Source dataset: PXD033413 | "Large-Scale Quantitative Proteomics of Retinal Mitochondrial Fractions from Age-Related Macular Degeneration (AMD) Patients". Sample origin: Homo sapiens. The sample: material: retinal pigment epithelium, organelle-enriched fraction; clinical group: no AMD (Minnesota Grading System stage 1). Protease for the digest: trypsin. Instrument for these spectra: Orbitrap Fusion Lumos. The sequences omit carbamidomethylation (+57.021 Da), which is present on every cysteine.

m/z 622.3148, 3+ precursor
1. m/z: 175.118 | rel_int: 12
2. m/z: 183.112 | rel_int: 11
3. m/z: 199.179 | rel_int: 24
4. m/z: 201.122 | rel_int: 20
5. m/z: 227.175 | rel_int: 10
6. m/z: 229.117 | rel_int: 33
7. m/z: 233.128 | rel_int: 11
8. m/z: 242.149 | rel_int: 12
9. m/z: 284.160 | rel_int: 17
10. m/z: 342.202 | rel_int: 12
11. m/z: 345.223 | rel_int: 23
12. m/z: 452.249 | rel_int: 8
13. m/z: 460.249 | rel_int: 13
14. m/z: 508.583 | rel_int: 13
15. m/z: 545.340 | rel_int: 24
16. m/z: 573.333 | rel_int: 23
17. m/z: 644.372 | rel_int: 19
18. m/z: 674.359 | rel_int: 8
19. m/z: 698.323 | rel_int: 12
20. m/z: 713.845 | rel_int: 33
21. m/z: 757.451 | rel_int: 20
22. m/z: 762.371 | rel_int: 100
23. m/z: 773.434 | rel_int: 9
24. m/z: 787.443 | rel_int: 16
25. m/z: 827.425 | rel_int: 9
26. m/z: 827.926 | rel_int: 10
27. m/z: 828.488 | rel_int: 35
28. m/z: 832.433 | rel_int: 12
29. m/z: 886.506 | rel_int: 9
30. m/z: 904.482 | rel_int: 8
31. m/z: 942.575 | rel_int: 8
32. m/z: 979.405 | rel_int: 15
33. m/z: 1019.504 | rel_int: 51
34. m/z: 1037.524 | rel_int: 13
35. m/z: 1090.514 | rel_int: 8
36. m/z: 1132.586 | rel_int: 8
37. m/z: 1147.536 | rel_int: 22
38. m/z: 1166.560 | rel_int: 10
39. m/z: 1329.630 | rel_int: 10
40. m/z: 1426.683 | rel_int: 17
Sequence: LDLPPYETFEDLREK - 99%
Modifications: none
Formula: C85H129N19O28
Precursor error: -1.5 ppm
Share of listed intensity explained: 39%
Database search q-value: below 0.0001
Order not shown by the fragments: L1-D2, T8-D11, L12-K15
Annotated peaks:
1. m/z: 175.118 | rel_int: 12 | ion: none
2. m/z: 183.112 | rel_int: 11 | ion: none
3. m/z: 199.179 | rel_int: 24 | ion: none
4. m/z: 201.122 | rel_int: 20 | ion: a2
5. m/z: 227.175 | rel_int: 10 | ion: none
6. m/z: 229.117 | rel_int: 33 | ion: b2
7. m/z: 233.128 | rel_int: 11 | ion: none
8. m/z: 242.149 | rel_int: 12 | ion: none
9. m/z: 284.160 | rel_int: 17 | ion: none
10. m/z: 342.202 | rel_int: 12 | ion: b3
11. m/z: 345.223 | rel_int: 23 | ion: none
12. m/z: 452.249 | rel_int: 8 | ion: none
13. m/z: 460.249 | rel_int: 13 | ion: none
14. m/z: 508.583 | rel_int: 13 | ion: y12³⁺
15. m/z: 545.340 | rel_int: 24 | ion: y4
16. m/z: 573.333 | rel_int: 23 | ion: none
17. m/z: 644.372 | rel_int: 19 | ion: none
18. m/z: 674.359 | rel_int: 8 | ion: none
19. m/z: 698.323 | rel_int: 12 | ion: none
20. m/z: 713.845 | rel_int: 33 | ion: y11²⁺
21. m/z: 757.451 | rel_int: 20 | ion: none
22. m/z: 762.371 | rel_int: 100 | ion: y12²⁺
23. m/z: 773.434 | rel_int: 9 | ion: none
24. m/z: 787.443 | rel_int: 16 | ion: none
25. m/z: 827.425 | rel_int: 9 | ion: none
26. m/z: 827.926 | rel_int: 10 | ion: none
27. m/z: 828.488 | rel_int: 35 | ion: none
28. m/z: 832.433 | rel_int: 12 | ion: none
29. m/z: 886.506 | rel_int: 9 | ion: none
30. m/z: 904.482 | rel_int: 8 | ion: none
31. m/z: 942.575 | rel_int: 8 | ion: none
32. m/z: 979.405 | rel_int: 15 | ion: none
33. m/z: 1019.504 | rel_int: 51 | ion: none
34. m/z: 1037.524 | rel_int: 13 | ion: y8
35. m/z: 1090.514 | rel_int: 8 | ion: none
36. m/z: 1132.586 | rel_int: 8 | ion: none
37. m/z: 1147.536 | rel_int: 22 | ion: none
38. m/z: 1166.560 | rel_int: 10 | ion: y9
39. m/z: 1329.630 | rel_int: 10 | ion: y10
40. m/z: 1426.683 | rel_int: 17 | ion: y11